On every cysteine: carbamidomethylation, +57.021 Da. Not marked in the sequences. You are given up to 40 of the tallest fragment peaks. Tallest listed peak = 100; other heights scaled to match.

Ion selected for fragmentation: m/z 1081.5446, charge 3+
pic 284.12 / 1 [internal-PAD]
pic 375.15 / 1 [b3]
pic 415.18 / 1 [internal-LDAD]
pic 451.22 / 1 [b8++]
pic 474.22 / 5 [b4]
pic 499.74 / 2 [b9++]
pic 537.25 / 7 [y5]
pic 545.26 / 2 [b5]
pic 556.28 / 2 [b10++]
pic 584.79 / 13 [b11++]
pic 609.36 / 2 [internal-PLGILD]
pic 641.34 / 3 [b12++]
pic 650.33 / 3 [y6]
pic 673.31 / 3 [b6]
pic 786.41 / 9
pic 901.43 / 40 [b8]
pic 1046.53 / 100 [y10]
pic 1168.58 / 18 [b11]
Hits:
1. [+43.0058]-GHHVAQLDPLGILDADLDSSVPADIISSTDK 40%
Observed mass: 3241.612 Da

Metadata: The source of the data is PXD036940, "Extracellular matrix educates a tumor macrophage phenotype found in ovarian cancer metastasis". The sample originates from Homo sapiens. Experimental condition: clinical group: ovarian cancer metastasis; extract: ECM enrichment, urea solubilization, trypsin digest. The digestion used trypsin. Instrument used: Q Exactive.